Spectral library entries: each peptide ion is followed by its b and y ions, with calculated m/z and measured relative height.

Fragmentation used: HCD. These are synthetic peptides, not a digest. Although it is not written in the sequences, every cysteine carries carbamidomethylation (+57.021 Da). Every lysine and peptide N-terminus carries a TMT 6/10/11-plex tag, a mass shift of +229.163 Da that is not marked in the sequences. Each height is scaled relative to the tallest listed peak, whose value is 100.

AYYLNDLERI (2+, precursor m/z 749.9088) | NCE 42
• 132.102=4 [y1]
• 288.203=44 [y2]
• 301.207=95 [b1]
• 417.246=100 [y3]
• 464.271=85 [b2]
• 530.330=69 [y4]
• 627.334=87 [b3]
• 645.357=6 [y5]
• 684.361=2 [b9^2]
• 740.418=35 [b4]
• 759.400=13 [y6]
• 854.461=12 [b5]
• 872.484=7 [y7]
• 969.488=58 [b6]
• 1035.547=7 [y8]
• 1082.572=5 [b7]
• 1198.610=8 [y9]
• 1211.615=7 [b8]

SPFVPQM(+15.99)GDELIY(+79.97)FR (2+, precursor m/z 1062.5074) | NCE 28
• 175.119=12 [y1]
• 317.202=53 [b1]
• 322.187=4 [y2]
• 561.323=18 [b3]
• 565.217=14 [y3]
• 660.392=100 [b4]
• 678.301=3 [y4]
• 732.815=7 [y11^2]
• 782.349=2 [y12^2]
• 791.385=7 [y5]
• 885.503=5 [b6]
• 904.410=12 [y14^2]
• 920.428=14 [y6]
• 1092.476=5 [y8]
• 1204.587=7 [b9]
• 1333.630=3 [b10]
• 1464.623=31 [y11]
• 1559.798=2 [b12]
• 1563.691=3 [y12]
• 1807.812=5 [y14]

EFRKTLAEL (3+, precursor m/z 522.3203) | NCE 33
• 132.102=27 [y1]
• 261.145=6 [y2]
• 331.695=14 [b3^2]
• 332.182=4 [y3]
• 359.213=61 [b1]
• 506.281=6 [b2]
• 510.324=2 [b4^2]
• 603.874=100 [y8^2]
• 617.390=8 [b6^2]
• 652.908=10 [b7^2]
• 717.429=16 [b8^2]

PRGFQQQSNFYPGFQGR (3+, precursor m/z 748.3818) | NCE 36
• 175.119=29 [y1]
• 232.140=4 [y2]
• 331.174=12 [y6^2]
• 344.211=3 [b4^2]
• 360.199=3 [y3]
• 408.240=7 [b5^2]
• 472.269=13 [b6^2]
• 507.267=4 [y4]
• 536.298=28 [b7^2]
• 564.289=17 [y5]
• 579.815=24 [b8^2]
• 636.836=60 [b9^2]
• 661.342=100 [y6]
• 687.414=16 [b4]
• 710.370=26 [b10^2]
• 791.902=10 [b11^2]
• 815.473=8 [b5]
• 824.405=31 [y7]
• 943.531=11 [b6]
• 971.473=21 [y8]
• 1035.013=10 [b16^2]
• 1071.590=6 [b7]
• 1085.516=14 [y9]
• 1172.548=20 [y10]
• 1272.665=8 [b9]
• 1300.607=6 [y11]
• 1419.733=4 [b10]

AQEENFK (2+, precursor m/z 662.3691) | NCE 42
• 301.207=80 [b1]
• 376.276=100 [y1]
• 429.266=64 [b2]
• 523.344=43 [y2]
• 558.308=50 [b3]
• 637.387=40 [y3]
• 687.351=46 [b4]
• 766.430=38 [y4]
• 801.394=65 [b5]
• 948.462=17 [b6]

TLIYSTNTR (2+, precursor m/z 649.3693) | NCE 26
• 175.119=75 [y1]
• 331.218=75 [b1]
• 444.302=75 [b2]
• 557.386=100 [b3]
• 578.289=25 [y5]
• 720.449=50 [b4]
• 741.353=75 [y6]
• 807.481=50 [b5]
• 854.437=75 [y7]
• 908.529=25 [b6]
• 967.521=100 [y8]
• 1022.572=25 [b7]
• 1123.620=25 [b8]

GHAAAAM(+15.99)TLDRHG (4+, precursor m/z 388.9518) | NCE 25
• 185.103=8 [y3^2]
• 212.629=74 [b2^2]
• 213.098=6 [y2]
• 248.147=36 [b3^2]
• 283.666=35 [b4^2]
• 287.192=8 [b1]
• 299.159=10 [y5^2]
• 319.185=58 [b5^2]
• 349.683=7 [y6^2]
• 354.703=100 [b6^2]
• 369.199=19 [y3]
• 423.200=11 [y7^2]
• 424.251=83 [b2]
• 428.221=41 [b7^2]
• 447.570=5 [b11^3]
• 458.719=16 [y8^2]
• 478.745=14 [b8^2]
• 484.226=92 [y4]
• 494.237=39 [y9^2]
• 529.756=22 [y10^2]
• 565.275=12 [y11^2]
• 566.325=10 [b4]
• 597.310=31 [y5]
• 637.362=5 [b5]
• 698.358=22 [y6]
• 845.393=4 [y7]

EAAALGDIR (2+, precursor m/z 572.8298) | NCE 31
• 175.119=4 [y1]
• 288.203=17 [y2]
• 359.213=3 [b1]
• 430.250=1 [b2]
• 501.287=8 [b3]
• 572.324=45 [b4]
• 573.336=100 [y5]
• 685.408=2 [b5]
• 786.447=2 [y8]
• 857.457=16 [b7]
• 970.541=2 [b8]